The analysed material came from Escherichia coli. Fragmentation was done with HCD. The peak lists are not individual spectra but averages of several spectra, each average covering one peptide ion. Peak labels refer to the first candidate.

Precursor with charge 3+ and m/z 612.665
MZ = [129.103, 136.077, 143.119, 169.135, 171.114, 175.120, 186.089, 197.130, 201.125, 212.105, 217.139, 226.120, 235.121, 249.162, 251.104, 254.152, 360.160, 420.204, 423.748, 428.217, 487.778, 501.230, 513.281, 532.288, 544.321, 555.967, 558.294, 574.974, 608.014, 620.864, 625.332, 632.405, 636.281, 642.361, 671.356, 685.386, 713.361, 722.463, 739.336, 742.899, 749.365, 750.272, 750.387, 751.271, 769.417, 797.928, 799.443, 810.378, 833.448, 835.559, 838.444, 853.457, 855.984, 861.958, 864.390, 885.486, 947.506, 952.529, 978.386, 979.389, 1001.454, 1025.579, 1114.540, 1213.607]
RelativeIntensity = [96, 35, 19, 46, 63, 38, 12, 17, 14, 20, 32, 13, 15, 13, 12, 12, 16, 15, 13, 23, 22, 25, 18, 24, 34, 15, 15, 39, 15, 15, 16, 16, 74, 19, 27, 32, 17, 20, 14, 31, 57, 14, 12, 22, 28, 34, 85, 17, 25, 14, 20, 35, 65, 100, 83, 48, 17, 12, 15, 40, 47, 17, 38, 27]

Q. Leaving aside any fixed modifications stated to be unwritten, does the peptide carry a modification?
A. No, there is none to report.

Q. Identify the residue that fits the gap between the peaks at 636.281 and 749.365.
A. Peak-to-peak difference 113.084; matches leucine or isoleucine (L/I), residue mass 113.084.

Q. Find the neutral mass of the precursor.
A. It comes to 1834.973 Da, via (m/z − 1.00728) × 3.

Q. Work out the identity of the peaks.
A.
175.120: y_1
420.204: y_3
636.281: y_5
749.365: y_6
864.390: y_7
1001.454: y_8
501.230: y_8²⁺
1114.540: y_9
1213.607: y_10
671.356: y_11²⁺
769.417: y_13²⁺
797.928: y_14²⁺
532.288: y_14³⁺
833.448: y_15²⁺
555.967: y_15³⁺
861.958: y_16²⁺
574.974: y_16³⁺
171.114: b_2
722.463: b_8
544.321: b_11²⁺
143.119: a_2
169.135: PV-CO internal
186.089: GAG internal
197.130: PV internal
201.125: IS internal
226.120: AGP internal
254.152: GPV internal

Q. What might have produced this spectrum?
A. IGAGPVKVIHDISEMNR
Confidence: confident, 99%